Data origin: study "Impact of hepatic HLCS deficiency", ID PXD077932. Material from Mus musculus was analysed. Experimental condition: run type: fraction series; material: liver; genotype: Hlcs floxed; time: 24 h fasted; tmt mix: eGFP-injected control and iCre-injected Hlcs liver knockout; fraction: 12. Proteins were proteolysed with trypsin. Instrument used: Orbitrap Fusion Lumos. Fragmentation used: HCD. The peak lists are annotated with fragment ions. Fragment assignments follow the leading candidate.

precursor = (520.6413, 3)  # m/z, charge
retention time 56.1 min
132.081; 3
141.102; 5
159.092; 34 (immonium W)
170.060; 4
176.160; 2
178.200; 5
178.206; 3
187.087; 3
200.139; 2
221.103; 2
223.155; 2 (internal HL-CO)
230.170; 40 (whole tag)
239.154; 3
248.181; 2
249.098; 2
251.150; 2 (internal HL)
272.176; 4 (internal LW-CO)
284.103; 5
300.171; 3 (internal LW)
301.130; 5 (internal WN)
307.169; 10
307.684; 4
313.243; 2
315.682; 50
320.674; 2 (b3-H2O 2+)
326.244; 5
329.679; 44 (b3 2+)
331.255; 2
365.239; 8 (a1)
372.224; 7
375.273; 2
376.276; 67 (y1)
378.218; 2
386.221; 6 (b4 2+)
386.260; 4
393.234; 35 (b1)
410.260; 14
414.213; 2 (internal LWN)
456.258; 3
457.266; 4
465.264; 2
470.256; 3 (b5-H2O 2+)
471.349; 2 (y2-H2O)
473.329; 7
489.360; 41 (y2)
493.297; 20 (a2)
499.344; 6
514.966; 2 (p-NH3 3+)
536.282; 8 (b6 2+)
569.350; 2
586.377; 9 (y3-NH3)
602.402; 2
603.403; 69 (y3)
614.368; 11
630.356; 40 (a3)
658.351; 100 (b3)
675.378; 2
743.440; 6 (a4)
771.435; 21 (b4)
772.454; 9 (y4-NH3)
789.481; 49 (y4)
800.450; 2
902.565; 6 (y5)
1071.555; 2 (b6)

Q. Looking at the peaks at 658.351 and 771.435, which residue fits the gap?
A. A difference of 113.084 is observed; it matches leucine or isoleucine (L/I), residue mass 113.084.

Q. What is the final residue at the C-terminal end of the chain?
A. Lysine [K].

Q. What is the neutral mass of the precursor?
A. The value is 1558.902 Da, the product of (m/z − 1.00728) and 3.

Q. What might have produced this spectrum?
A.
  (+229.16)-YQHLWNIK(+229.16) | 99%

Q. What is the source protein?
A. Glutathione S-transferase kappa 1 (Gstk1, Q9DCM2), residues 29 to 36.

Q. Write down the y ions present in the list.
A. y1, y2, y3, y4 and y5.